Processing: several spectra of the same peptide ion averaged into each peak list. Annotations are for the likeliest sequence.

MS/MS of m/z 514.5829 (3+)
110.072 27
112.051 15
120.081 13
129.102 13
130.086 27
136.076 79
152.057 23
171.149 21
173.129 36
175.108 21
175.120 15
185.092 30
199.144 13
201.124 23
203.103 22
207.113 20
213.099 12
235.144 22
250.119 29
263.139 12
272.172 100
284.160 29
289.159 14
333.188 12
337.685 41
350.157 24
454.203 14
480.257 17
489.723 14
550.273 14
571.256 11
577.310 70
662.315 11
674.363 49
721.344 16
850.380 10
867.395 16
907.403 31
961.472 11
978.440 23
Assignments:
ion	m/z
imm. H	110.072
imm. F	120.081
a2+	173.129
y1+	175.120
b2+	201.124
y5++	289.159
y3+	333.188
y6++	337.685
y4+	480.257
y5+	577.310
y6+	674.363
y9+	961.472
ID: VTQN(deam)HGTEPPFTGR [high]
Mods: deamidation on N4
Molecular formula: C66H100N20O23
Share of listed intensity explained: 33%
Bond coverage: 7 of 13
Protein: Peptide methionine sulfoxide reductase MsrB (msrB, P0A746)
Protein positions: 21-34
Order not fixed by the main ion series: V1-T2, Q3-H5, G6-E8, T12-G13

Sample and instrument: Taxon: Escherichia coli. Fragmentation: HCD.